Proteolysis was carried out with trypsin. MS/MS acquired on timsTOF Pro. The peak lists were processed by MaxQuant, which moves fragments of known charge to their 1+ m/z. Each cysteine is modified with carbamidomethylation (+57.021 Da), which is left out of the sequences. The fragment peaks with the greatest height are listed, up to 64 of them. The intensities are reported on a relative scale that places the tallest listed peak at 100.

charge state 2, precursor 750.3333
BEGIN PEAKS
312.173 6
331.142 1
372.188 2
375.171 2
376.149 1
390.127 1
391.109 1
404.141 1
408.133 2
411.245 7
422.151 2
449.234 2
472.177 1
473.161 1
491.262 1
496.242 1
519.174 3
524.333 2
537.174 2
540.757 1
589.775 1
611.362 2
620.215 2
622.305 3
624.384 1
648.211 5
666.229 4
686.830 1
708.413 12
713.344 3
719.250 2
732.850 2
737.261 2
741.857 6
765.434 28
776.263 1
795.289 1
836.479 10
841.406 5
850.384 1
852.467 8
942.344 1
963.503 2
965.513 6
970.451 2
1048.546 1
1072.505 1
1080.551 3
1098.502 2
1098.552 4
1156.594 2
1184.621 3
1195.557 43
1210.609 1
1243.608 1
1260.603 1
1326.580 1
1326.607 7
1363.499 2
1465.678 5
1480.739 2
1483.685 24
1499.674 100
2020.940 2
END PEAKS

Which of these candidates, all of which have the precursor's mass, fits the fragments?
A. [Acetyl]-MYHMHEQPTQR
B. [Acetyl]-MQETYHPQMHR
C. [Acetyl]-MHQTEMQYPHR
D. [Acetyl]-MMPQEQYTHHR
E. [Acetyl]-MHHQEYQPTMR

D.

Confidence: 0.90
Matched peaks: 312.173 is y2 | 449.234 is y3 | 540.757 is y8-H2O^2+ | 589.775 is y9-NH3^2+ | 713.344 is y5 | 841.406 is y6 | 970.451 is y7 | 1098.502 is y8 | 1195.557 is y9 | 1326.607 is y10